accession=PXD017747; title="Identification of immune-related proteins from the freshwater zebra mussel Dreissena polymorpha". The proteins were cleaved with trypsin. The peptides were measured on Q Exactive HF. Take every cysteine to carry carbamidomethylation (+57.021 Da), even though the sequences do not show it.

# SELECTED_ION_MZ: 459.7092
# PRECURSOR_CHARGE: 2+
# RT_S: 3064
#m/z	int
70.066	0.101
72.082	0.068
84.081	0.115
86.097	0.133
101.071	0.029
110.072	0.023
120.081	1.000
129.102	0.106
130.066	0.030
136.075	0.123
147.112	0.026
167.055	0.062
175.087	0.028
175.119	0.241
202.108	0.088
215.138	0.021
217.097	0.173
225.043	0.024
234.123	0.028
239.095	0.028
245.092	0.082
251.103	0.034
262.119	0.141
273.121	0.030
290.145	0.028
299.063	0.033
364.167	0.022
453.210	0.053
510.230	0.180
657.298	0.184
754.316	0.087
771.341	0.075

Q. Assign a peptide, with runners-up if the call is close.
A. FNFGYDR
Conf.: 0.99
Also possible: nothing close

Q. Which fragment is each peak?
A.
mz,ion
120.081,immonium F
136.075,immonium Y
175.119,y1
234.123,a2
245.092,b2-NH3
262.119,b2
273.121,y2-NH3
290.145,y2
453.210,y3
510.230,y4
657.298,y5
754.316,y6-NH3
771.341,y6

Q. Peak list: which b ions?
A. b2.

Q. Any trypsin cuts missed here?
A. Missed sites: 0.

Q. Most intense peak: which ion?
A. m/z 120.081 corresponds to immonium F, i.e. the immonium ion of phenylalanine.

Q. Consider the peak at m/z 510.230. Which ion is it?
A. That peak, m/z 510.230, is y4: the last 4 residues (GYDR), charge 1+.